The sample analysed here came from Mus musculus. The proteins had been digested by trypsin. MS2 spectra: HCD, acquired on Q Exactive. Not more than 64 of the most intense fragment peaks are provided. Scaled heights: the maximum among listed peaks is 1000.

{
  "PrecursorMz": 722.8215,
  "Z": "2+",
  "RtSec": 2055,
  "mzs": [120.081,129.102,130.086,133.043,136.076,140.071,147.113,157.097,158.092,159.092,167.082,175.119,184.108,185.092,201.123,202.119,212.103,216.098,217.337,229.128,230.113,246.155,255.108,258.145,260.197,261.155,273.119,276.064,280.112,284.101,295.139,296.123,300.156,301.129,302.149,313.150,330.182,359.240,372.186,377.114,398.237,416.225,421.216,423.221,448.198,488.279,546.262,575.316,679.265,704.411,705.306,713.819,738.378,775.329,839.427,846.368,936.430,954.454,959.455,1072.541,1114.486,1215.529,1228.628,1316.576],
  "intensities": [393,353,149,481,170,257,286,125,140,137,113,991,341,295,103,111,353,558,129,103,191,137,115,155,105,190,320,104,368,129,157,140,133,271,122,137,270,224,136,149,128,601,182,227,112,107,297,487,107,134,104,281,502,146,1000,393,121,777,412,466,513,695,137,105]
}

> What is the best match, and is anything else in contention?
QTTC[Carbamidomethyl]DTYSELAR (confidence 99%)

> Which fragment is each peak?
imm(C(cam)) 133.04
imm(Y) 136.08
y1-NH3 158.09
y1 175.12
a2 202.12
b2-H2O 212.10
y2-NH3 229.13
b2 230.11
y2 246.16
internal C[Carbamidomethyl]D 276.06
b3-H2O 313.15
y3 359.24
internal TC[Carbamidomethyl]D 377.11
y4 488.28
y5 575.32
precursor-H2O++ 713.82
y6 738.38
y7 839.43
y8 954.45
y9 1114.49
y10 1215.53
y11 1316.58

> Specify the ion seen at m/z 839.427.
Ion: y7. m/z: 839.427. Corresponds to the last 7 residues (TYSELAR), charge 1+.